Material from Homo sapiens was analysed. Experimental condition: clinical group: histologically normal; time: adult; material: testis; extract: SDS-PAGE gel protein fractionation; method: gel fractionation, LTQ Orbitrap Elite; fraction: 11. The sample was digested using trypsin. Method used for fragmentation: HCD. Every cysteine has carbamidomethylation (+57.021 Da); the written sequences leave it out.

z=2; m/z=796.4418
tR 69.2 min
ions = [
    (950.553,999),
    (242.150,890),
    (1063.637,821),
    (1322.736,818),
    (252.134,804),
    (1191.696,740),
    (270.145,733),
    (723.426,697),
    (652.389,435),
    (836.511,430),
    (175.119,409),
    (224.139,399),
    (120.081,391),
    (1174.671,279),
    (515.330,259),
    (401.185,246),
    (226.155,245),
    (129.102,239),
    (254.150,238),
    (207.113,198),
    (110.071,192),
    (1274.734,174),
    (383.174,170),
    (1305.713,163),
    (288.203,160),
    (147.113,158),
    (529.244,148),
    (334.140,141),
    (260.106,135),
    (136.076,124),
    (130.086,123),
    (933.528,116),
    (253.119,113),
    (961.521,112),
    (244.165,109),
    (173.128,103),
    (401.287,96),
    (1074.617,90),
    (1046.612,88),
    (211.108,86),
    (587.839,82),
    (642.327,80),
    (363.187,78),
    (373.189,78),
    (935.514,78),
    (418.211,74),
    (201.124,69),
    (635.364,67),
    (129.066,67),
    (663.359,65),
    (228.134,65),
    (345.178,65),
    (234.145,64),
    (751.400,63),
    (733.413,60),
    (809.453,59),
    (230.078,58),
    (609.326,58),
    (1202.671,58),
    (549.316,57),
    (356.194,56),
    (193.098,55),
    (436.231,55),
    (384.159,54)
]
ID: (ac)-NLMQLNLAHNILR
Match confidence: 0.99
Also possible: n/a
Modified residues: acetylation on the N-terminus
Protein match: Prolargin (PRELP, P51888)
Position in protein: 222-234
Neutral mass: 1590.869 Da
Residues whose order the peaks leave open: N1-L2
Peaks accounted for: 110.071 = immonium H, 129.066 = a1, 175.119 = y1, 228.134 = internal-LN, 242.150 = a2, 252.134 = b2-18, 253.119 = b2-17, 260.106 = internal-MQ, 270.145 = b2, 288.203 = y2, 356.194 = internal-QLN, 373.189 = a3, 383.174 = b3-18, 384.159 = b3-17, 401.185 = b3, 401.287 = y3, 436.231 = internal-NLAH, 515.330 = y4, 529.244 = b4, 587.839 = y10-17^2, 635.364 = y5-17, 642.327 = b5, 652.389 = y5, 723.426 = y6, 836.511 = y7, 933.528 = y8-17, 950.553 = y8, 1046.612 = y9-17, 1063.637 = y9, 1174.671 = y10-17, 1191.696 = y10, 1305.713 = y11-17, 1322.736 = y11